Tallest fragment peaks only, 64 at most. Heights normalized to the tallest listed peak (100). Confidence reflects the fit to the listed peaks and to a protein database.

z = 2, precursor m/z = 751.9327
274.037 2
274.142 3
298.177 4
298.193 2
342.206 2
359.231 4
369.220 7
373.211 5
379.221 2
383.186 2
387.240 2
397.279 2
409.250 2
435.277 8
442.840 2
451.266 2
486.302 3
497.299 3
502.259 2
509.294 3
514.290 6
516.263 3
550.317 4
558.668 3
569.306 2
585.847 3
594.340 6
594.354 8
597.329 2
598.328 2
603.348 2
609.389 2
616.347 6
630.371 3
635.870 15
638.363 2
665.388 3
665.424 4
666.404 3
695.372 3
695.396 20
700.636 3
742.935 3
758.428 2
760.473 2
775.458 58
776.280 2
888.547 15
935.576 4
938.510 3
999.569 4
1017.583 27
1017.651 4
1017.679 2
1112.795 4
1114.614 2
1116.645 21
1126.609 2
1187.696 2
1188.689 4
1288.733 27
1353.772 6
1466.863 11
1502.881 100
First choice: LTTAVELPKDFIR
Confidence: 0.99
Close rivals: none found
Mods: none
Precursor error: +0.3 ppm
Explained intensity: 52%
Cleavages seen: 8 of 12
Measured neutral mass: 1501.851 Da
Residues whose order the peaks leave open: P8-D10, F11-R13
Annotation: 435.277 = y3; 775.458 = y6; 888.547 = y7; 1017.583 = y8; 509.294 = y8^2; 1116.645 = y9; 1187.696 = y10; 594.340 = y10^2; 1288.733 = y11; 695.396 = y12^2; 486.302 = b5; 758.428 = y6-17; 379.221 = y6-18^2; 999.569 = y8-18; 550.317 = y9-17^2; 635.870 = y11-18^2; 298.177 = b3-18; 369.220 = b4-18; 597.329 = b6-18; 935.576 = b9-18; 742.935 = p-18^2; 274.142 = int TTA; 342.206 = int VEL; 373.211 = int TTAV

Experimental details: Species of origin: Arabidopsis thaliana. Recorded for this sample: material: seedlings; time: 10 days; extract: anti-GFP immunoprecipitation. The digest was prepared with trypsin. Which instrument and fragmentation? timsTOF Pro and CID.